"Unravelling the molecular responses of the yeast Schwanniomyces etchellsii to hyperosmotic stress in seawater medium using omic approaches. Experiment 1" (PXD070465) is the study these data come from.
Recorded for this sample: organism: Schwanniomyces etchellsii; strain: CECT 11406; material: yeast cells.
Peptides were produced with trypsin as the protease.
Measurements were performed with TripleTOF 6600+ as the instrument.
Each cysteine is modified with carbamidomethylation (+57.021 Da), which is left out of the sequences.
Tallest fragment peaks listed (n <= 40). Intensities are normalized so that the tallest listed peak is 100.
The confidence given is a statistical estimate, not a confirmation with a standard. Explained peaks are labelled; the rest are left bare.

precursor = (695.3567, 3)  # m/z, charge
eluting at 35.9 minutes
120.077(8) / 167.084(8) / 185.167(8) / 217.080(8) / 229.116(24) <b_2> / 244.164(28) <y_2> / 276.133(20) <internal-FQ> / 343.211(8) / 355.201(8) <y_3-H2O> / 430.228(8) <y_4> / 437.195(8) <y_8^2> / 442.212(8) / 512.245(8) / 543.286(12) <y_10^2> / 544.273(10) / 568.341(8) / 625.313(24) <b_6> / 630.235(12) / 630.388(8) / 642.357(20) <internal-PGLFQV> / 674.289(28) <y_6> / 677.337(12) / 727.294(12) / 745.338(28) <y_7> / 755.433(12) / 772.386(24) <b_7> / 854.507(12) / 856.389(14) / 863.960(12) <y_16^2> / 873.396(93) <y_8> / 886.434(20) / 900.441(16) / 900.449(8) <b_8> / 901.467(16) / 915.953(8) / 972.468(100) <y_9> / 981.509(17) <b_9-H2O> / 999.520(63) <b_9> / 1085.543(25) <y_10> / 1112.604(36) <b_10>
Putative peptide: IDEPGLFQVLVQADEGEPK (confidence 99%)
Modified residues: none
Elemental formula: C93H146N22O32
Calculated mass: 2083.0474 Da
Error: +0.4 ppm
Share of listed intensity explained: 73%
Cleavages seen: 12 of 18
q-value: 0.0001